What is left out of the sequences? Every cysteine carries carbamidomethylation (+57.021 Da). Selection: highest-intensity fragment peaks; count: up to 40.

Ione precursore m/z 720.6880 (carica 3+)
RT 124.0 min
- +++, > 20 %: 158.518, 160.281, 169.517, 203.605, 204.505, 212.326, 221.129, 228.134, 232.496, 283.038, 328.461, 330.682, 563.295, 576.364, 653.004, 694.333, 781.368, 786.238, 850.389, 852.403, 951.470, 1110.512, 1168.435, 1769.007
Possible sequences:
  YGVQVTDSPYVVASMGVMTR (confidence 90%)
Theoretical neutral mass: 2159.0391 Da; Precursor mass error: +1.4 ppm; Bond coverage: 7 of 19; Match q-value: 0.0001; Protein match: phosphoenolpyruvate carboxykinase (GTP) (LOC115570473, A0A671VLK4); Position in protein: 168-187; Organism: Sparus aurata; Measured neutral mass: 2159.042 Da; Residues whose order the peaks leave open: Y1-S8, P9-Y10, G16-R20
Annotation: {"y8": 852.403, "y5": 563.295, "y7": 781.368, "y9": 951.470, "b10": 1110.512, "b8": 850.389, "y6": 694.333, "internal VQ": 228.134}

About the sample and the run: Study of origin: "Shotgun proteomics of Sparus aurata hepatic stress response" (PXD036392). The sample originates from Sparus aurata. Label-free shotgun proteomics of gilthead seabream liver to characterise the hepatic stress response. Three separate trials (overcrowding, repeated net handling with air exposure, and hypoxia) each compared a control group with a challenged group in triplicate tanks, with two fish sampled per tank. Digested with trypsin. The mass spectrometer was Q Exactive.